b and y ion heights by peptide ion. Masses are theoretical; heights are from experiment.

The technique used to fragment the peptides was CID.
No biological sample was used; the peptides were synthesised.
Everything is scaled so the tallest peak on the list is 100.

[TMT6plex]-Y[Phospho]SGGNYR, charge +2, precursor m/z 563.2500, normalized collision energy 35
```text
175.119 Th / 31 "y1"
255.127 Th / 2 "y4²⁺"
327.154 Th / 3 "y6²⁺"
338.182 Th / 50 "y2"
452.225 Th / 16 "y3"
473.200 Th / 30 "b1"
509.247 Th / 50 "y4"
566.268 Th / 3 "y5"
617.253 Th / 41 "b3"
653.300 Th / 26 "y6"
674.275 Th / 35 "b4"
788.318 Th / 100 "b5"
951.381 Th / 72 "b6"
```

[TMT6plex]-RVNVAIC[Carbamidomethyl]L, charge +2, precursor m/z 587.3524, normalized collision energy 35
```text
292.133 Th / 34 "y2"
349.729 Th / 5 "b4²⁺"
385.248 Th / 41 "b5²⁺"
386.271 Th / 4 "b1"
405.217 Th / 4 "y3"
441.790 Th / 51 "b6²⁺"
476.254 Th / 47 "y4"
485.340 Th / 3 "b2"
521.805 Th / 100 "b7²⁺"
575.322 Th / 2 "y5"
599.383 Th / 4 "b3"
698.451 Th / 10 "b4"
769.488 Th / 34 "b5"
882.572 Th / 65 "b6"
1042.603 Th / 2 "b7"
```

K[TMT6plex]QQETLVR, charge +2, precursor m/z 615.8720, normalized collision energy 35
```text
175.119 Th / 8 "y1"
274.187 Th / 5 "y2"
372.216 Th / 2 "b4²⁺"
373.214 Th / 2 "y6²⁺"
387.271 Th / 7 "y3"
422.740 Th / 17 "b5²⁺"
437.243 Th / 4 "y7²⁺"
479.282 Th / 16 "b6²⁺"
486.324 Th / 43 "b2"
488.319 Th / 100 "y4"
528.816 Th / 12 "b7²⁺"
743.425 Th / 85 "b4"
745.420 Th / 20 "y6"
844.473 Th / 22 "b5"
873.479 Th / 5 "y7"
957.557 Th / 38 "b6"
1056.625 Th / 81 "b7"
```

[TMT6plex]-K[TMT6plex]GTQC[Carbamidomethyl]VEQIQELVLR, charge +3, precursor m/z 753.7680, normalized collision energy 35
```text
288.203 Th / 7 "y2"
294.218 Th / 2 "b1²⁺"
373.252 Th / 7 "b3²⁺"
387.271 Th / 7 "y3"
437.282 Th / 21 "b4²⁺"
499.803 Th / 2 "y8²⁺"
500.355 Th / 40 "y4"
517.297 Th / 68 "b5²⁺"
566.831 Th / 46 "b6²⁺"
587.428 Th / 21 "b1"
629.398 Th / 17 "y5"
631.352 Th / 94 "b7²⁺"
644.450 Th / 1 "b2"
693.874 Th / 1 "y11²⁺"
695.382 Th / 100 "b8²⁺"
745.497 Th / 5 "b3"
757.457 Th / 4 "y6"
808.427 Th / 1 "y13²⁺"
815.953 Th / 35 "b10²⁺"
870.541 Th / 39 "y7"
873.556 Th / 9 "b4"
880.474 Th / 94 "b11²⁺"
937.016 Th / 54 "b12²⁺"
986.551 Th / 33 "b13²⁺"
998.599 Th / 36 "y8"
1033.586 Th / 6 "b5"
1043.093 Th / 19 "b14²⁺"
1127.642 Th / 42 "y9"
1132.655 Th / 6 "b6"
1226.710 Th / 12 "y10"
1261.698 Th / 6 "b7"
1386.741 Th / 10 "y11"
1389.756 Th / 4 "b8"
1502.840 Th / 3 "b9"
1514.800 Th / 3 "y12"
1672.869 Th / 3 "y14"
```

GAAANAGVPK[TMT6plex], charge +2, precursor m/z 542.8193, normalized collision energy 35
```text
376.276 Th / 1 "y1"
385.183 Th / 1 "b5"
456.220 Th / 4 "b6"
473.328 Th / 100 "y2"
513.242 Th / 1 "b7"
572.397 Th / 4 "y3"
612.310 Th / 31 "b8"
629.418 Th / 20 "y4"
700.456 Th / 5 "y5"
814.498 Th / 3 "y6"
```

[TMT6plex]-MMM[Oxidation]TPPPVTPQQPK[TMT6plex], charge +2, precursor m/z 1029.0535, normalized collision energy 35
```text
361.211 Th / 6 "b1"
376.276 Th / 12 "y1"
473.328 Th / 53 "y2"
492.251 Th / 14 "b2"
601.387 Th / 4 "y3"
610.864 Th / 15 "y9²⁺"
639.287 Th / 14 "b3"
659.390 Th / 31 "y10²⁺"
729.446 Th / 10 "y4"
740.334 Th / 51 "b4"
826.498 Th / 68 "y5"
837.387 Th / 3 "b5"
927.546 Th / 28 "y6"
1123.667 Th / 12 "y8"
1130.561 Th / 14 "b8"
1220.720 Th / 17 "y9"
1231.609 Th / 26 "b9"
1317.773 Th / 100 "y10"
1418.820 Th / 6 "y11"
1456.720 Th / 7 "b11"
1565.856 Th / 1 "y12"
1584.779 Th / 21 "b12"
1681.831 Th / 3 "b13"
1696.896 Th / 3 "y13"
```

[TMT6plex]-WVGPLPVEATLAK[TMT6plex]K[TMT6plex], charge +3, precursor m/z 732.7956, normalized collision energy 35
```text
367.270 Th / 3 "y2²⁺"
376.276 Th / 18 "y1"
402.789 Th / 6 "y3²⁺"
416.250 Th / 39 "b1"
459.331 Th / 7 "y4²⁺"
509.855 Th / 8 "y5²⁺"
515.318 Th / 36 "b2"
545.373 Th / 35 "y6²⁺"
572.339 Th / 23 "b3"
609.895 Th / 12 "y7²⁺"
659.429 Th / 2 "y8²⁺"
669.392 Th / 2 "b4"
707.955 Th / 83 "y9²⁺"
764.497 Th / 5 "y10²⁺"
782.476 Th / 59 "b5"
804.571 Th / 40 "y3"
813.024 Th / 40 "y11²⁺"
841.534 Th / 100 "y12²⁺"
891.069 Th / 71 "y13²⁺"
911.056 Th / 29 "b13²⁺"
917.655 Th / 16 "y4"
978.597 Th / 10 "b7"
1018.703 Th / 16 "y5"
1089.740 Th / 11 "y6"
1107.640 Th / 9 "b8"
1178.677 Th / 3 "b9"
1218.782 Th / 8 "y7"
1279.725 Th / 3 "b10"
1317.851 Th / 2 "y8"
1392.809 Th / 1 "b11"
1414.903 Th / 11 "y9"
1463.846 Th / 2 "b12"
1527.987 Th / 2 "y10"
1625.040 Th / 1 "y11"
```

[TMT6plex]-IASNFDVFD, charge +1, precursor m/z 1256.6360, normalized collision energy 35
```text
414.291 Th / 9 "b2"
501.323 Th / 9 "b3"
615.366 Th / 17 "b4"
762.435 Th / 13 "b5"
877.462 Th / 100 "b6"
976.530 Th / 38 "b7"
1123.599 Th / 11 "b8"
```

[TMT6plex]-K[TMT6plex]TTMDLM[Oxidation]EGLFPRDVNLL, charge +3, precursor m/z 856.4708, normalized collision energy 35
```text
395.265 Th / 8 "b3²⁺"
458.297 Th / 8 "y4"
460.786 Th / 8 "b4²⁺"
518.299 Th / 100 "b5²⁺"
574.841 Th / 35 "b6²⁺"
587.428 Th / 8 "b1"
648.359 Th / 27 "b7²⁺"
710.369 Th / 12 "y12²⁺"
712.880 Th / 27 "b8²⁺"
729.425 Th / 8 "y6"
741.391 Th / 62 "b9²⁺"
766.911 Th / 23 "y13²⁺"
789.523 Th / 15 "b3"
797.933 Th / 46 "b10²⁺"
824.424 Th / 15 "y14²⁺"
826.478 Th / 69 "y7"
871.467 Th / 35 "b11²⁺"
920.564 Th / 4 "b4"
973.547 Th / 42 "y8"
998.044 Th / 4 "b13²⁺"
1035.591 Th / 15 "b5"
1055.557 Th / 12 "b14²⁺"
1086.631 Th / 12 "y9"
1105.092 Th / 19 "b15²⁺"
1143.652 Th / 35 "y10"
1148.675 Th / 8 "b6"
1162.113 Th / 46 "b16²⁺"
1218.655 Th / 12 "b17²⁺"
1272.695 Th / 15 "y11"
1532.814 Th / 12 "y13"
```

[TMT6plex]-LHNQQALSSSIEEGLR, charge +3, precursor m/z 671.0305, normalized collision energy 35
```text
288.203 Th / 5 "y2"
297.682 Th / 5 "b3²⁺"
343.254 Th / 5 "b1"
345.224 Th / 10 "y3"
361.711 Th / 38 "b4²⁺"
474.267 Th / 18 "y4"
480.313 Th / 20 "b2"
517.801 Th / 73 "b7²⁺"
561.317 Th / 2 "b8²⁺"
594.356 Th / 15 "b3"
603.310 Th / 43 "y5"
604.833 Th / 20 "b9²⁺"
645.338 Th / 8 "y12²⁺"
648.349 Th / 10 "b10²⁺"
704.891 Th / 5 "b11²⁺"
709.368 Th / 2 "y13²⁺"
716.394 Th / 32 "y6"
722.415 Th / 18 "b4"
766.389 Th / 5 "y14²⁺"
769.412 Th / 18 "b12²⁺"
803.426 Th / 43 "y7"
833.934 Th / 25 "b13²⁺"
834.919 Th / 5 "y15²⁺"
850.473 Th / 5 "b5"
862.444 Th / 12 "b14²⁺"
890.458 Th / 58 "y8"
918.986 Th / 8 "b15²⁺"
921.510 Th / 5 "b6"
977.490 Th / 100 "y9"
1034.594 Th / 2 "b7"
1090.574 Th / 43 "y10"
1161.611 Th / 20 "y11"
1289.670 Th / 5 "y12"
```

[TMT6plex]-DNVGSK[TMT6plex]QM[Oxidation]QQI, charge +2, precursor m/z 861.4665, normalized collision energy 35
```text
345.197 Th / 47 "b1"
388.219 Th / 1 "y3"
459.240 Th / 17 "b2"
530.314 Th / 35 "b6²⁺"
535.254 Th / 3 "y4"
558.308 Th / 36 "b3"
582.816 Th / 1 "y8²⁺"
594.343 Th / 27 "b7²⁺"
615.330 Th / 13 "b4"
632.350 Th / 4 "y9²⁺"
663.313 Th / 3 "y5"
667.861 Th / 12 "b8²⁺"
689.372 Th / 3 "y10²⁺"
702.362 Th / 12 "b5"
731.890 Th / 53 "b9²⁺"
795.919 Th / 100 "b10²⁺"
1020.571 Th / 7 "y6"
1059.620 Th / 15 "b6"
1107.603 Th / 8 "y7"
1164.624 Th / 32 "y8"
1187.678 Th / 19 "b7"
1263.693 Th / 7 "y9"
1334.714 Th / 4 "b8"
1377.736 Th / 39 "y10"
1462.772 Th / 3 "b9"
```

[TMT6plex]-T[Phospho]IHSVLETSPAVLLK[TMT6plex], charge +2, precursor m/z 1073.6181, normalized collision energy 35
```text
376.276 Th / 32 "y1"
411.184 Th / 9 "b1"
489.360 Th / 21 "y2"
524.268 Th / 2 "b2"
529.345 Th / 3 "y8²⁺"
545.281 Th / 4 "b7²⁺"
593.866 Th / 2 "y9²⁺"
595.805 Th / 2 "b8²⁺"
602.444 Th / 42 "y3"
650.408 Th / 8 "y10²⁺"
661.327 Th / 19 "b3"
687.847 Th / 4 "b10²⁺"
699.942 Th / 2 "y11²⁺"
701.512 Th / 8 "y4"
723.366 Th / 8 "b11²⁺"
743.458 Th / 4 "y12²⁺"
748.359 Th / 5 "b4"
772.549 Th / 10 "y5"
811.988 Th / 7 "y13²⁺"
829.442 Th / 31 "b13²⁺"
847.428 Th / 5 "b5"
868.530 Th / 7 "y14²⁺"
869.602 Th / 100 "y6"
885.984 Th / 36 "b14²⁺"
956.634 Th / 45 "y7"
960.512 Th / 30 "b6"
1057.682 Th / 50 "y8"
1089.554 Th / 13 "b7"
1186.724 Th / 35 "y9"
1190.602 Th / 3 "b8"
1277.634 Th / 7 "b9"
1299.808 Th / 63 "y10"
1374.687 Th / 1 "b10"
1398.877 Th / 24 "y11"
1445.724 Th / 3 "b11"
1485.909 Th / 30 "y12"
1544.792 Th / 12 "b12"
1622.968 Th / 34 "y13"
1657.876 Th / 5 "b13"
1736.052 Th / 17 "y14"
1770.960 Th / 13 "b14"
```

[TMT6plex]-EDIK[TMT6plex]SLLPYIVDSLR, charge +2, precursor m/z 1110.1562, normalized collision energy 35
```text
359.213 Th / 4 "b1"
375.235 Th / 37 "y3"
474.240 Th / 31 "b2"
490.262 Th / 5 "y4"
587.324 Th / 7 "b3"
589.330 Th / 8 "y5"
629.395 Th / 19 "b7²⁺"
677.921 Th / 3 "b8²⁺"
702.414 Th / 5 "y6"
759.453 Th / 13 "b9²⁺"
815.995 Th / 13 "b10²⁺"
816.998 Th / 12 "y12²⁺"
865.478 Th / 11 "y7"
873.540 Th / 100 "y13²⁺"
923.042 Th / 18 "b12²⁺"
931.053 Th / 48 "y14²⁺"
944.582 Th / 30 "b4"
962.531 Th / 90 "y8"
966.558 Th / 4 "b13²⁺"
1023.100 Th / 10 "b14²⁺"
1031.614 Th / 36 "b5"
1075.615 Th / 26 "y9"
1144.698 Th / 36 "b6"
1188.699 Th / 14 "y10"
1257.782 Th / 83 "b7"
1275.731 Th / 36 "y11"
1354.835 Th / 1 "b8"
1517.898 Th / 7 "b9"
1630.982 Th / 8 "b10"
1632.989 Th / 14 "y12"
1730.050 Th / 6 "b11"
1746.073 Th / 22 "y13"
1845.077 Th / 55 "b12"
1861.100 Th / 6 "y14"
1932.109 Th / 1 "b13"
```

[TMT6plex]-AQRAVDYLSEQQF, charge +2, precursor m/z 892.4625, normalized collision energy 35
```text
294.145 Th / 2 "y2"
301.207 Th / 11 "b1"
422.203 Th / 4 "y3"
429.266 Th / 4 "b2"
435.753 Th / 19 "b6²⁺"
517.285 Th / 6 "b7²⁺"
551.246 Th / 4 "y4"
573.827 Th / 4 "b8²⁺"
585.367 Th / 2 "b3"
617.343 Th / 4 "b9²⁺"
638.278 Th / 6 "y5"
656.404 Th / 8 "b4"
678.333 Th / 40 "y11²⁺"
681.864 Th / 11 "b10²⁺"
742.362 Th / 9 "y12²⁺"
745.894 Th / 47 "b11²⁺"
751.362 Th / 4 "y6"
755.473 Th / 28 "b5"
809.923 Th / 100 "b12²⁺"
870.500 Th / 79 "b6"
914.425 Th / 6 "y7"
1029.452 Th / 2 "y8"
1033.563 Th / 9 "b7"
1128.521 Th / 2 "y9"
1146.647 Th / 23 "b8"
1233.679 Th / 4 "b9"
1355.659 Th / 4 "y11"
1362.721 Th / 8 "b10"
1490.780 Th / 8 "b11"
```